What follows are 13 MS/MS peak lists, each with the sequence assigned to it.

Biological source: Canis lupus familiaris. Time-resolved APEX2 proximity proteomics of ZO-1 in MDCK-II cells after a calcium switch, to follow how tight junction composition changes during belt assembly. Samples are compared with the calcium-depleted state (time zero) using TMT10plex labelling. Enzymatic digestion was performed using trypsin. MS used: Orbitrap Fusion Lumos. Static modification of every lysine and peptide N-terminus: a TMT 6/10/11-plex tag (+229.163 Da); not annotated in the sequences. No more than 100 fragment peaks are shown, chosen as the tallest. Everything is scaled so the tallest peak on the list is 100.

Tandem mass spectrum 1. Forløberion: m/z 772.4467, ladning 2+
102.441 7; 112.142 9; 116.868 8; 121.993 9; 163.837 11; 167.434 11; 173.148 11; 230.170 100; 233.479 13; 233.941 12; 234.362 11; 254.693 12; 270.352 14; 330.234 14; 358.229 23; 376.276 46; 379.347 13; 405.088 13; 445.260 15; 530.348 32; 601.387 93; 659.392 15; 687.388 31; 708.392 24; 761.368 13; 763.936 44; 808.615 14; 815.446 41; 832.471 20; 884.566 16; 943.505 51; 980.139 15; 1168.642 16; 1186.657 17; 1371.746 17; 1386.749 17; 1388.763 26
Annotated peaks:
y1	376.276
y3	601.387
y8	1186.657
b1	358.229
b2	445.260
b4	687.388
b5	815.446
b6	943.505
y8-H2O	1168.642
a1	330.234
a3	530.348
a4	659.392
prec-NH3²⁺	763.936
tag ion	230.170
Leading candidate: QSLEQQPQK
Probability: 0.99

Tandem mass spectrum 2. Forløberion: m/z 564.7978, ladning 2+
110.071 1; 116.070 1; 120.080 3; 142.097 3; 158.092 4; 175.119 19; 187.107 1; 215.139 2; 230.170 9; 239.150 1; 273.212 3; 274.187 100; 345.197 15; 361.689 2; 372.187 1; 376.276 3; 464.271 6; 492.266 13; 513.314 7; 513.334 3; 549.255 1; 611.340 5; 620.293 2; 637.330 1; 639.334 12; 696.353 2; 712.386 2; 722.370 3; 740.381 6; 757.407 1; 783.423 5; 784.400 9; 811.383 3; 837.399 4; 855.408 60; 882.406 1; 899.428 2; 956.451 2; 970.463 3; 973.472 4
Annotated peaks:
y1	175.119
y2	274.187
y5	637.330
y6	784.400
b1	345.197
b2	492.266
b3	639.334
b4	740.381
b5	855.408
y1-NH3	158.092
y3-NH3	372.187
b4-H2O	722.370
b5-H2O	837.399
a2	464.271
a3	611.340
a4	712.386
Imm-F	120.080
tag ion	230.170
Leading candidate: DFFTDVR
Probability: 0.99

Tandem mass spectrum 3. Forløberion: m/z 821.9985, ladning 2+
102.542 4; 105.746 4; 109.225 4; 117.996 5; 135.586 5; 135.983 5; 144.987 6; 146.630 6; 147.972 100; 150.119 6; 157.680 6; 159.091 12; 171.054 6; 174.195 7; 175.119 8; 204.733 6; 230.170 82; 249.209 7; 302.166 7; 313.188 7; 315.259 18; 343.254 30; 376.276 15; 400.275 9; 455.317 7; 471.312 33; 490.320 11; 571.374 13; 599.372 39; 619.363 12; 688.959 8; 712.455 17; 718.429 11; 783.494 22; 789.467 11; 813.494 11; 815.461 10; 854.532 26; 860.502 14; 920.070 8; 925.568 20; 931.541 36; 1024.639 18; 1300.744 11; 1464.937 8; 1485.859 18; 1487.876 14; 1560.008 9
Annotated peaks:
y1	376.276
y2	490.320
y3	619.363
y4	718.429
y5	789.467
y6	860.502
y7	931.541
y10	1300.744
b1	343.254
b2	471.312
b3	599.372
b4	712.455
b5	783.494
b6	854.532
b7	925.568
b8	1024.639
a1	315.259
a3	571.374
prec-NH3²⁺	813.494
int(QIA)	313.188
tag ion	230.170
Leading candidate: LQQIAAAVENK
Probability: 0.99

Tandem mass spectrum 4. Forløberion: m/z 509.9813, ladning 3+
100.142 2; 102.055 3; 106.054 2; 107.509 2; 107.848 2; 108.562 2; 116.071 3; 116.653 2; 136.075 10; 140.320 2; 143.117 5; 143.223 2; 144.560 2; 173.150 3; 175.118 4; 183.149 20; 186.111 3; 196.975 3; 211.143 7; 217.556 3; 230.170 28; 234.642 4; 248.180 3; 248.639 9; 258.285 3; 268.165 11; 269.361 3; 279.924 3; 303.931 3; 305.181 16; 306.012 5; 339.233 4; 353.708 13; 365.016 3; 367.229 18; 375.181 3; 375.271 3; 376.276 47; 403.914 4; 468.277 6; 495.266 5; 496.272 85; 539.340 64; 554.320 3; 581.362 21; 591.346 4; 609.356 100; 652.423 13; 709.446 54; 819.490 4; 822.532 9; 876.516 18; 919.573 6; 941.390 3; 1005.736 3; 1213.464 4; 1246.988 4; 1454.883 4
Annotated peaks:
y1	376.276
y2	539.340
y3	652.423
y4	709.446
y5	822.532
y6	919.573
y8²⁺	581.362
b1	367.229
b2	496.272
b2²⁺	248.639
b3	609.356
b3²⁺	305.181
b4²⁺	353.708
b5	819.490
b6	876.516
b3-H2O	591.346
a1	339.233
a2	468.277
int(LP-CO)	183.149
int(LP)	211.143
int(PLG)	268.165
Imm-E	102.055
Imm-Y	136.075
tag ion	230.170
Leading candidate: HELPLGLYK
Probability: 0.99

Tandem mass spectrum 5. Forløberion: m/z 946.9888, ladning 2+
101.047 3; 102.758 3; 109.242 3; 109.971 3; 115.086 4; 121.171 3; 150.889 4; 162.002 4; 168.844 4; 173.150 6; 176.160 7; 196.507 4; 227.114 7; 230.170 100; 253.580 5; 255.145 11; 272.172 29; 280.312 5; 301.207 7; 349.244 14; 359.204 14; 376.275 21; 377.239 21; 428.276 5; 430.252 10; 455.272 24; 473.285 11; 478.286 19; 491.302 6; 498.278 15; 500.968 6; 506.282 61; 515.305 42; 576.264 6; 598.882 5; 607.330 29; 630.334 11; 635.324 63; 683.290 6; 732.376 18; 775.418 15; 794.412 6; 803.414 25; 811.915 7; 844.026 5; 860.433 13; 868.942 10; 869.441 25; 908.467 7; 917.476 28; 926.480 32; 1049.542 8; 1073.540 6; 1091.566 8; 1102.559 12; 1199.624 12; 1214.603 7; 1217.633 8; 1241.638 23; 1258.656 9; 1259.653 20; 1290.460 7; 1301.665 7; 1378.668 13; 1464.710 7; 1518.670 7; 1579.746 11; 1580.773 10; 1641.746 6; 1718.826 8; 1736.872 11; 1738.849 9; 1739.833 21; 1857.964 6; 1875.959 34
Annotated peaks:
y2	272.172
y3	428.276
y4	515.305
y5	630.334
y11	1258.656
b1	377.239
b2	506.282
b3	635.324
b4	732.376
b5	803.414
b10	1378.668
y2-NH3	255.145
y4-NH3	498.278
y9-NH3	1073.540
y11-NH3	1241.638
a1	349.244
a2	478.286
a3	607.330
a5	775.418
int(PLSYD)	576.264
tag ion	230.170
Leading candidate: FEEPAPLSYDSRPR
Probability: 0.99

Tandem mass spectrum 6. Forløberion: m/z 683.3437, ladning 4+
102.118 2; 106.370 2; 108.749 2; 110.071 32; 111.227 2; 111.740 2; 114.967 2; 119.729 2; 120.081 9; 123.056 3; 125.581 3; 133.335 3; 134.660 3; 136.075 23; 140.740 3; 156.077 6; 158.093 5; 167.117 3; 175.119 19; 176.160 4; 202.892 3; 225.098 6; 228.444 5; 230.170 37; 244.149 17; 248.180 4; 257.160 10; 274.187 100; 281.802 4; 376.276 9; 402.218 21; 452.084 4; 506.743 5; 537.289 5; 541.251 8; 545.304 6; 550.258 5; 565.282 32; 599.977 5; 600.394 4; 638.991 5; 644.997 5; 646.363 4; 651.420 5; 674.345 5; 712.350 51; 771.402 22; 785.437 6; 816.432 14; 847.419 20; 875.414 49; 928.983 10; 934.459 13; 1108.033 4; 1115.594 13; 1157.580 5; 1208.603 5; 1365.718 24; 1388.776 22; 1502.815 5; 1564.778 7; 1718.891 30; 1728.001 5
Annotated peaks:
y1	175.119
y2	274.187
y5	545.304
y6	674.345
y7	771.402
y8	934.459
y9²⁺	646.363
y10	1388.776
y11	1502.815
y12²⁺	816.432
y13	1718.891
b2	402.218
b3	565.282
b4	712.350
b5	875.414
b6²⁺	506.743
b7²⁺	550.258
y1-NH3	158.093
y2-NH3	257.160
b7-H2O²⁺	541.251
a3	537.289
a5	847.419
int(HS)	225.098
Imm-H	110.071
Imm-F	120.081
Imm-Y	136.075
tag ion	230.170
Leading candidate: GDYFYHSENPKYPEVGDVR
Probability: 0.99

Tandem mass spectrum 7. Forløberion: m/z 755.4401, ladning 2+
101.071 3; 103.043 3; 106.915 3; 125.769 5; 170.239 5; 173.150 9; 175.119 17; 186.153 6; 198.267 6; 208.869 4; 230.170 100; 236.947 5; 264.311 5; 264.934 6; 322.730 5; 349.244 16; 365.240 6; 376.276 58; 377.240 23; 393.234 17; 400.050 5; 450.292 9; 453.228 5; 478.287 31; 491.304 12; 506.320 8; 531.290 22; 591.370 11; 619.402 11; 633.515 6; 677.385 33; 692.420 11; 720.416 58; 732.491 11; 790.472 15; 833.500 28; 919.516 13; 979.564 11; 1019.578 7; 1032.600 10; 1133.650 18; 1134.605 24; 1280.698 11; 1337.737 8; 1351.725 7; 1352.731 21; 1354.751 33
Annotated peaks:
y1	376.276
y2	491.304
y3	677.385
y4	790.472
y5	919.516
y6	1032.600
y7	1133.650
b1	377.240
b2	478.287
b3	591.370
b4	720.416
b5	833.500
b6	1019.578
b7	1134.605
a1	349.244
a2	450.292
a4	692.420
tag ion	230.170
Leading candidate: FTLEIWDK
Probability: 0.99

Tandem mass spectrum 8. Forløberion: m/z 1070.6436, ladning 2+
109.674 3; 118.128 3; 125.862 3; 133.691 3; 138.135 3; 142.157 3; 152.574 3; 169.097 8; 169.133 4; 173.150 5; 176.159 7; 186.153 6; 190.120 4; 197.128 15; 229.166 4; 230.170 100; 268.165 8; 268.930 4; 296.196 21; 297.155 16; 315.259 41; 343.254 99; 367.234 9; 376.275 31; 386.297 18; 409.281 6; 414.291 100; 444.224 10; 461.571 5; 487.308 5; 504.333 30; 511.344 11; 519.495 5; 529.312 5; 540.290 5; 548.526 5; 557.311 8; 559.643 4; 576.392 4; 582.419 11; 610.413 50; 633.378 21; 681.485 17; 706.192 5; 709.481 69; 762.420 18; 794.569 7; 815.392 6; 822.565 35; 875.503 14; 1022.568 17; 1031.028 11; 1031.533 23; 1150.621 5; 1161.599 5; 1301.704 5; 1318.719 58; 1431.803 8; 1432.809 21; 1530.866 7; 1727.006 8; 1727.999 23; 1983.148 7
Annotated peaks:
y1	376.275
y2	504.333
y3	633.378
y4	762.420
y5	875.503
y6	1022.568
y7	1150.621
y9	1318.719
y10	1431.803
y11	1530.866
y13	1727.006
b1	343.254
b2	414.291
b3	511.344
b4	610.413
b5	709.481
b6	822.565
y2-NH3	487.308
y9-NH3	1301.704
a1	315.259
a2	386.297
a4	582.419
a5	681.485
a6	794.569
int(AP)	169.097
int(PV-CO)	169.133
int(PV)	197.128
int(APV)	268.165
int(PVV)	296.196
int(PAQ)	297.155
int(APVV)	367.234
int(PVVI)	409.281
int(PAQF)	444.224
int(PAQFL)	557.311
tag ion	230.170
Leading candidate: LAPVVIPAQFLEEQK
Probability: 0.99

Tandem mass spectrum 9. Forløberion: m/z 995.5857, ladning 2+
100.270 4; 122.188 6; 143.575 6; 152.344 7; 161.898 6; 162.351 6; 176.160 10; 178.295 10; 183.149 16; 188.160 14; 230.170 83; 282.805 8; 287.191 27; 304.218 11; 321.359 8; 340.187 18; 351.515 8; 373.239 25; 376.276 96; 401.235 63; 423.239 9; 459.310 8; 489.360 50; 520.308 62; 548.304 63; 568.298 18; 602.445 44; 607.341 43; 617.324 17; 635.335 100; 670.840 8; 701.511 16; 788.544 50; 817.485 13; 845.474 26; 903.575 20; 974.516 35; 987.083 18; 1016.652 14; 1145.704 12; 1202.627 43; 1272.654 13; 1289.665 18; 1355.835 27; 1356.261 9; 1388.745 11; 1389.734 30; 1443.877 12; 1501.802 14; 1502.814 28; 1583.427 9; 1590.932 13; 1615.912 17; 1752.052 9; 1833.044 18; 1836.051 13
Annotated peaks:
y1	376.276
y2	489.360
y3	602.445
y4	701.511
y5	788.544
y6	903.575
y7	1016.652
y8	1145.704
y10	1355.835
b1	287.191
b2	401.235
b3	548.304
b4	635.335
b6	845.474
b7	974.516
b9	1202.627
b10	1289.665
b12	1501.802
b4-H2O	617.324
a2	373.239
a3	520.308
a4	607.341
prec-NH3²⁺	987.083
int(PIE)	340.187
int(PIELD)	568.298
tag ion	230.170
Leading candidate: GNFSPIELDSVLLK
Probability: 0.99

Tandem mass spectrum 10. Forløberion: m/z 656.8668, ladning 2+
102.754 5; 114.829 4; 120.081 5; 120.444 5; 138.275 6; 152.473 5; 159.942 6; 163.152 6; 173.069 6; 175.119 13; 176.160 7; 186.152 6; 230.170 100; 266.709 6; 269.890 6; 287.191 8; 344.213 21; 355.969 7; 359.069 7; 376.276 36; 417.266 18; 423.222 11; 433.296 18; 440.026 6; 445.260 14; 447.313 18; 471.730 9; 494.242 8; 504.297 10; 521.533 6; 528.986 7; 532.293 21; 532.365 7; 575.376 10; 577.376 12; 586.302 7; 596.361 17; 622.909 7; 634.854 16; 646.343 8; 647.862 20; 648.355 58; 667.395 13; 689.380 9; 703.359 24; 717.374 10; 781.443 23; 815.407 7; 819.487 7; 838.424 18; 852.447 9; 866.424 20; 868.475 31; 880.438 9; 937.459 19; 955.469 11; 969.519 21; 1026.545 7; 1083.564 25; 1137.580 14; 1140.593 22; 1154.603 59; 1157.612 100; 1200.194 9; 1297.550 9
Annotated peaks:
y1	376.276
y2	447.313
y4	667.395
y5	781.443
y6	868.475
y7	969.519
y8	1026.545
b1	287.191
b2	344.213
b3	445.260
b4	532.293
b5	646.343
b6	703.359
b7	866.424
b8	937.459
a3	417.266
a4	504.297
a7	838.424
prec-H2O²⁺	647.862
prec-NH3²⁺	648.355
tag ion	230.170
Leading candidate: GGTSNGYAK
Probability: 0.99

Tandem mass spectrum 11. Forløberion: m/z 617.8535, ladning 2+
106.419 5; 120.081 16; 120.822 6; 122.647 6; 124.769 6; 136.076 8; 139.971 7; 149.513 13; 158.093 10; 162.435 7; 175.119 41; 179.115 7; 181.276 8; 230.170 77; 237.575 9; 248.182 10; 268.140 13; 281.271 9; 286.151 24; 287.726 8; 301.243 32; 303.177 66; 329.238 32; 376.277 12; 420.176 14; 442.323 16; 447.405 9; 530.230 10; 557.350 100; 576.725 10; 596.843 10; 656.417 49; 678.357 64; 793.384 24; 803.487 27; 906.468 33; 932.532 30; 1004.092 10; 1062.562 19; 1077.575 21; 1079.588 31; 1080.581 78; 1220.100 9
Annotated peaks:
y1	175.119
y2	303.177
y5	678.357
y6	793.384
y7	906.468
b1	329.238
b2	442.323
b3	557.350
b4	656.417
b5	803.487
b6	932.532
y1-NH3	158.093
y2-NH3	286.151
a1	301.243
Imm-F	120.081
tag ion	230.170
Leading candidate: VLDVFEQR
Probability: 0.99

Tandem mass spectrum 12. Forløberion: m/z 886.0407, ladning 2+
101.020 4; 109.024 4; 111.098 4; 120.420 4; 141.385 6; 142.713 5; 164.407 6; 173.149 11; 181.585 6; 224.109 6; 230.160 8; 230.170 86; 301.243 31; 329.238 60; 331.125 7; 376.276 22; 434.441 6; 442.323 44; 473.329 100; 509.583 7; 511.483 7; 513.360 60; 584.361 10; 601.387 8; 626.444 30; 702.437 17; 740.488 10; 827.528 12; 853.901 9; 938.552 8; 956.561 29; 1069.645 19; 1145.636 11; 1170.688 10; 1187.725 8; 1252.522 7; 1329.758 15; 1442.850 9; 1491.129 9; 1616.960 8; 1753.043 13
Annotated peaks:
y1	376.276
y2	473.329
y3	601.387
y4	702.437
y8	1145.636
y10	1329.758
y11	1442.850
b1	329.238
b2	442.323
b3	513.360
b4	626.444
b5	740.488
b7	956.561
b8	1069.645
b9	1170.688
y3-NH3	584.361
b7-H2O	938.552
a1	301.243
int(NSE)	331.125
tag ion	230.170
Leading candidate: VIAINSELTQPK
Probability: 0.99

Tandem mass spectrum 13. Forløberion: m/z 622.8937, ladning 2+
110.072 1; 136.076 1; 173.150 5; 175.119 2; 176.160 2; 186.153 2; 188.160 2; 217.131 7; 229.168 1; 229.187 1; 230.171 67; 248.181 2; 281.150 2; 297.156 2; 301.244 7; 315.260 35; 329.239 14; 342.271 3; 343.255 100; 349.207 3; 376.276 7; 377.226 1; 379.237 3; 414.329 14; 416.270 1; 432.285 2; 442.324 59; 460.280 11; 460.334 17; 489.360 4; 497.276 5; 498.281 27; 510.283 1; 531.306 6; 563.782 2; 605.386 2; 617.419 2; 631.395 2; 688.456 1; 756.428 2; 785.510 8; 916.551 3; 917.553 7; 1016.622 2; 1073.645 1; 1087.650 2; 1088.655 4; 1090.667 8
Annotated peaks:
y1	376.276
y2	489.360
y3	617.419
y4	688.456
y5	785.510
y6	916.551
b1	329.239
b2	460.280
b5	756.428
a1	301.244
a2	432.285
tag ion	230.171
Leading candidate: VMPAQLK
Probability: 0.90